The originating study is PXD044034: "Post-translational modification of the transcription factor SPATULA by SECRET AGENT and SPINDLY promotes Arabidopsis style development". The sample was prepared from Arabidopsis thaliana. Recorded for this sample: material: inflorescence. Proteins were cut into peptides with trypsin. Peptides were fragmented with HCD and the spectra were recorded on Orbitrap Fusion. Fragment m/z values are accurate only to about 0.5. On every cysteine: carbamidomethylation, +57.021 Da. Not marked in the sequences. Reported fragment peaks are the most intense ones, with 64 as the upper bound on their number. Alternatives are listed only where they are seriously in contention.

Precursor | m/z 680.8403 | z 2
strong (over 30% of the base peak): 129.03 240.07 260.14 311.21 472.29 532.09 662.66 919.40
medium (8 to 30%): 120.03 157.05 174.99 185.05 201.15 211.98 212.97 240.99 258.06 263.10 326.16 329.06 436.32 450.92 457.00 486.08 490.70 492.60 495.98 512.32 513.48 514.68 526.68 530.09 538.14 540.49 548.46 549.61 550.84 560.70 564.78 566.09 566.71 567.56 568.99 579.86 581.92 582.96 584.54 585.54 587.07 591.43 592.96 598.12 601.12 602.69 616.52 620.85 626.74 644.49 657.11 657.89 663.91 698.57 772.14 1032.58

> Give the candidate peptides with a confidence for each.
EQALFDGQPDLK
Match probability: 99%
Lower-ranked matches: none in contention

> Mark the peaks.
120.03 = immonium F; 129.03 = y1-18; 240.07 = b2-18; 258.06 = b2; 260.14 = y2; 311.21 = b3-18; 329.06 = b3; 472.29 = y4; 919.40 = y8; 1032.58 = y9